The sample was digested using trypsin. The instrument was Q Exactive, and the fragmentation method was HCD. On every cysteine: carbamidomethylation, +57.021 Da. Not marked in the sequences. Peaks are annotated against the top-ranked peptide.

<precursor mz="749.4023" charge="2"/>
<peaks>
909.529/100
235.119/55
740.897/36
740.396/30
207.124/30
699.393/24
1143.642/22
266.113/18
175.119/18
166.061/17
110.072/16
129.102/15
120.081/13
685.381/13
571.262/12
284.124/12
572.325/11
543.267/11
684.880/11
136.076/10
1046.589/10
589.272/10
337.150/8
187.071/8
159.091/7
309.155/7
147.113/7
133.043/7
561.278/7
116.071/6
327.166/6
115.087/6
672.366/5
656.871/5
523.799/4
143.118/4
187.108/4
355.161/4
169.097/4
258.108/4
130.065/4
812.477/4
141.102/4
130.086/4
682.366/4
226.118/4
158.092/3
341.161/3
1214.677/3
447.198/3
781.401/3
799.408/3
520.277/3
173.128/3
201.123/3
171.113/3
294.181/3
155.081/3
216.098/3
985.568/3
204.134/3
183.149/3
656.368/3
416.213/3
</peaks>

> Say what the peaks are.
175.119: y1 +R | 699.393: y6 | 812.477: y7 +L | 909.529: y8 +P | 1046.589: y9 +H | 523.799: y9(2+) | 1143.642: y10 +P | 572.325: y10(2+) | 1214.677: y11 +A | 656.368: y12(2+) +P | 684.880: y13(2+) +G | 187.071: b2 +EG | 284.124: b3 +P | 355.161: b4 +A | 589.272: b6 +PH | 799.408: b8 +PL | 158.092: y1-NH3 | 682.366: y6-NH3 | 266.113: b3-H2O | 337.150: b4-H2O | 571.262: b6-H2O | 781.401: b8-H2O | 561.278: b11-H2O(2+) | 327.166: a4 | 740.396: precursor-H2O(2+) | 141.102: internal PA-CO | 155.081: internal GP | 169.097: internal PA | 207.124: internal PH-CO | 226.118: internal GPA | 235.119: internal PH | 341.161: internal PGW | 110.072: immonium H | 159.091: immonium W | 685.381: y13(2+) isotope | 740.897: precursor-H2O(2+) isotope

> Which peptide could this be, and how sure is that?
* EGPAPHPLPGWLAR [confident, 99%]